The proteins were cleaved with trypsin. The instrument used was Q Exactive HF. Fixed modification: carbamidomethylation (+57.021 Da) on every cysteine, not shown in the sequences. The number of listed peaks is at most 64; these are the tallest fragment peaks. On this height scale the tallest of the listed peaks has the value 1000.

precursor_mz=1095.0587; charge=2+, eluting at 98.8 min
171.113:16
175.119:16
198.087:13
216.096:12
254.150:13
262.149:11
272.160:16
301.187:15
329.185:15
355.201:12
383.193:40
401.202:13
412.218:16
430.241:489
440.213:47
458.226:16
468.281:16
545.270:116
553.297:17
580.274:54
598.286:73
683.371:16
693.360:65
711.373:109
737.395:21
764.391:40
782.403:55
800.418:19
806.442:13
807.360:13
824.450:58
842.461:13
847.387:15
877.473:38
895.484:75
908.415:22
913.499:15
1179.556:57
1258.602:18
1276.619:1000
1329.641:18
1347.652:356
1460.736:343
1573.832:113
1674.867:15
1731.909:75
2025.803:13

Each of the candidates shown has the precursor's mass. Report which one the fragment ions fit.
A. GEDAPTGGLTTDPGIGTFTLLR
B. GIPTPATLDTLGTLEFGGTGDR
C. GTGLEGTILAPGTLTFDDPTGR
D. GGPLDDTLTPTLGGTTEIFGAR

The peptide is GTGLEGTILAPGTLTFDDPTGR (C).

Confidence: confident
Annotated peaks:
171.113 → internal-GL
175.119 → y1
198.087 → b3-H2O
216.096 → b3
254.150 → internal-TGL-H2O
272.160 → internal-TGL
301.187 → a4
329.185 → b4
401.202 → internal-TGLE
430.241 → y4
440.213 → b5-H2O
458.226 → b5
545.270 → y5
598.286 → b7-H2O
711.373 → b8-H2O
807.360 → y7
824.450 → b9-H2O
842.461 → b9
895.484 → b10-H2O
908.415 → y8
913.499 → b10
1179.556 → y11
1258.602 → y12-H2O
1276.619 → y12
1329.641 → y13-H2O
1347.652 → y13
1460.736 → y14
1573.832 → y15
1674.867 → y16
1731.909 → y17